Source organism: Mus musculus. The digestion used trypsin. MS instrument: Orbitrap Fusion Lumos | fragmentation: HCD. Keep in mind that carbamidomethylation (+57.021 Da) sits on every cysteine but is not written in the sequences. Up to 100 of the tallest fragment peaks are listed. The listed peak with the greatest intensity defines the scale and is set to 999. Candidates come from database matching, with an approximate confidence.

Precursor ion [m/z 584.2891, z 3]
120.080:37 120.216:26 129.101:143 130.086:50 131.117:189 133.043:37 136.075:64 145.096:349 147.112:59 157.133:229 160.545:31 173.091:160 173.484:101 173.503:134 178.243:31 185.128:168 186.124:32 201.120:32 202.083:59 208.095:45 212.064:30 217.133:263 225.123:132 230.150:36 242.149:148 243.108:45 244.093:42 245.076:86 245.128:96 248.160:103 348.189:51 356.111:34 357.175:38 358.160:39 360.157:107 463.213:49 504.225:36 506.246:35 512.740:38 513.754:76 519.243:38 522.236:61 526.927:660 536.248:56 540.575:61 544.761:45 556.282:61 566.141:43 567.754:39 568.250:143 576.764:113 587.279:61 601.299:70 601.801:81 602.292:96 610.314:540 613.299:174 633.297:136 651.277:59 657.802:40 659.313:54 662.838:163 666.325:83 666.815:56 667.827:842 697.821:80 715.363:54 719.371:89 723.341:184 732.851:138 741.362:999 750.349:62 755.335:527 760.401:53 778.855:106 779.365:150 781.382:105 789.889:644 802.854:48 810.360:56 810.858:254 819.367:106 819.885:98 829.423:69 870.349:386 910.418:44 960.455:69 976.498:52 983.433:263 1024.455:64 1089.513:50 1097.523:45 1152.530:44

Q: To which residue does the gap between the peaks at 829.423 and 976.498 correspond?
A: It works out to 147.075, which fits phenylalanine (F) (residue mass 147.068).

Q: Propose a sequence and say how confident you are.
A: TAPFDSRFPNQNQTK, probability 99%

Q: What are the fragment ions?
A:
- 741.362: y12^2
- 667.827: y11^2
- 526.927: y13^3
- 789.889: y13^2
- 610.314: y10^2
- 145.096: a2
- 173.091: b2
- 242.149: a3
- 129.101: y1-18
- 732.851: y12-17^2
- 360.157: PFD internal
- 781.382: y13-17^2
- 248.160: y2
- 601.801: y10-17^2
- 601.299: y5-17
- 829.423: y7
- 147.112: y1
- 659.313: y11-17^2
- 976.498: y8
- 130.086: y1-17
- 120.080: immonium F
- 230.150: y2-18
Likely also present: LQDEIQNMKEEM[+15.9949]AR, 3+, precursor 584.28. Ions: b3 357.175, y4 522.236, y5 651.277, y7 910.418, y8 1024.455